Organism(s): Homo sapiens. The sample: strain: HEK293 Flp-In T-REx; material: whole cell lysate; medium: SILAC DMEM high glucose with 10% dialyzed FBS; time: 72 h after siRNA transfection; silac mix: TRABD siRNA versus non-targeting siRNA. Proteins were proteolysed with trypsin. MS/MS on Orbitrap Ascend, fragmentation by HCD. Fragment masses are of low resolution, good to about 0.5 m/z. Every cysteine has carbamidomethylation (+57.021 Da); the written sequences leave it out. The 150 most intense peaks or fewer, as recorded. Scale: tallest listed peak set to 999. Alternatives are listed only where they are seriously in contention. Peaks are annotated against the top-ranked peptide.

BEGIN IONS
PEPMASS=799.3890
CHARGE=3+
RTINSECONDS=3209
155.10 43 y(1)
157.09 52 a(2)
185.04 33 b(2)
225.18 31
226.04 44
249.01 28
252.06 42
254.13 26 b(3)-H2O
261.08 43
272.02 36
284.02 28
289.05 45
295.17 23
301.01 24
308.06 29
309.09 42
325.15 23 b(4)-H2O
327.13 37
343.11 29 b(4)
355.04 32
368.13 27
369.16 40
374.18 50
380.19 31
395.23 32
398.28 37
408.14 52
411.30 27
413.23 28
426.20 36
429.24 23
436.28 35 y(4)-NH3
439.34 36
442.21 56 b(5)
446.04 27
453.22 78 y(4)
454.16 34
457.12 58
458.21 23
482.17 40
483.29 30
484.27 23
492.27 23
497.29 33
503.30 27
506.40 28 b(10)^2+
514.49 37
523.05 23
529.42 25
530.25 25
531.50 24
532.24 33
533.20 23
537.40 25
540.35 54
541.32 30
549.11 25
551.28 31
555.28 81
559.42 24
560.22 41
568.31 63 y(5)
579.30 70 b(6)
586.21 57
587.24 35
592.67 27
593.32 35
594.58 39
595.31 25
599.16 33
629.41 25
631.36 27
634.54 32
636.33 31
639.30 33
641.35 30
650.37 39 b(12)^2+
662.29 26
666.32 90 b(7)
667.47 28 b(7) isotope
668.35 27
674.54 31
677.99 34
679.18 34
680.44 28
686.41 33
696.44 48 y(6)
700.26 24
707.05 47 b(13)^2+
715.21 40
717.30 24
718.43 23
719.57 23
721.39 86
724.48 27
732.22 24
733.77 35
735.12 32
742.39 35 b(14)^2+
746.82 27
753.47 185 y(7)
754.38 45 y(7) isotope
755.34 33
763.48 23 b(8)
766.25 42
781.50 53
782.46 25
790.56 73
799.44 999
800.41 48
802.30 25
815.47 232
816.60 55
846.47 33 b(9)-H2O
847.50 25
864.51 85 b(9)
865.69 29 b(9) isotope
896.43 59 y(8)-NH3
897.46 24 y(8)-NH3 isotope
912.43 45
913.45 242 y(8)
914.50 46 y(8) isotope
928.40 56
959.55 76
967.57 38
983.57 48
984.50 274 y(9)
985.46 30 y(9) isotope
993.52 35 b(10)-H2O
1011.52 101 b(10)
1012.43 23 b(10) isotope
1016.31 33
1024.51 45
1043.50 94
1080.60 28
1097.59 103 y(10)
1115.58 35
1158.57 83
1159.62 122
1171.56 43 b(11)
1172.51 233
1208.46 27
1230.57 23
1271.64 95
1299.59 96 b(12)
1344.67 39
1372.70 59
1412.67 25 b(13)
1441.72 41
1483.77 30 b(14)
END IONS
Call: ALSAVHSPTFCQLACGQDGQLK(+8) - 99%
Modified residues: a heavy SILAC label on K22
Molecular formula: C95[13C]6H162N28[15N]2O33S2
Theoretical neutral mass: 2395.1504 Da
Error: -2.2 ppm
Share of listed intensity explained: 30%
Organism: Homo sapiens
Order not shown by the fragments: A1-L2, S3-A4, G19-L21